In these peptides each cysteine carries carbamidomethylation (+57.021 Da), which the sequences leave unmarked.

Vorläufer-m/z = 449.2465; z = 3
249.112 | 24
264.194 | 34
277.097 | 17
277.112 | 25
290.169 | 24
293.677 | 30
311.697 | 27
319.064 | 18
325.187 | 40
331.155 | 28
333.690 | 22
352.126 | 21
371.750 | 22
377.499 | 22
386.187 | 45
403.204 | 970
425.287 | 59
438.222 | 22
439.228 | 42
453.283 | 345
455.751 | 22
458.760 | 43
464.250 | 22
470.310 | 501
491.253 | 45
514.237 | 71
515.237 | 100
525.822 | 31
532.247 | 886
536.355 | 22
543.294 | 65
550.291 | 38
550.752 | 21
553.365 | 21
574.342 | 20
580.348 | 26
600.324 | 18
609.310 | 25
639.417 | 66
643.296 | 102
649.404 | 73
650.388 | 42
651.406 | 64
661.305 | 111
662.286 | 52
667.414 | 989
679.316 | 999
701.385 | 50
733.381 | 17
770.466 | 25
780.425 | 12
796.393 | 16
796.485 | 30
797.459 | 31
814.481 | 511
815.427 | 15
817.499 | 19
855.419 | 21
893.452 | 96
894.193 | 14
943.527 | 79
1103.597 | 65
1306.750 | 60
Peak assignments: y4 at 403.204, y5 +E at 532.247, y6 +F at 679.316, y7 +K[hydroxyisobutyryl] at 893.452, y9 +PI at 1103.597, y10^2 +N at 609.310, b4 at 453.283, b5 +K[hydroxyisobutyryl] at 667.414, b6 +F at 814.481, b7 +E at 943.527, y5-H2O at 514.237, y6-H2O at 661.305, y6-NH3 at 662.286, y6-H2O^2 at 331.155, y7-H2O^2 at 438.222, y9-H2O^2 at 543.294, b5-H2O at 649.404, b5-NH3 at 650.388, b6-NH3 at 797.459, a4 at 425.287, a5 at 639.417, internal-NPI at 325.187, internal-K[hydroxyisobutyryl]FE at 491.253, internal-PIK[hydroxyisobutyryl]FE at 701.385
Candidate: KNPIK[hydroxyisobutyryl]FEGGNR
ID confidence: 0.90
Mods: hydroxyisobutyrylation on K5 | Molecular formula: C59H96N18O18 | Monoisotopic mass: 1344.7150 Da | From protein: Protein disulfide-isomerase A4 (Pdia4, P08003) | Location: 605-615 | Protein's organism: Mus musculus | Order taken from the database: P3-I4, G8-R11

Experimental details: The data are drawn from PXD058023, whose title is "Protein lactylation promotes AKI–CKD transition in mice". The sample is from Mus musculus. The study asks whether protein lactylation drives the transition from acute kidney injury to chronic kidney disease in mice. Severe and moderate ischemic AKI models (35 or 25 min bilateral renal ischemia) were compared, and the lactylome of kidney tissue was profiled over time after injury. Sample conditions: material: kidney. Enzymatic digestion was performed using trypsin. Instrument for these spectra: timsTOF Pro. Charge deconvolution was applied to those fragments whose charge was readable.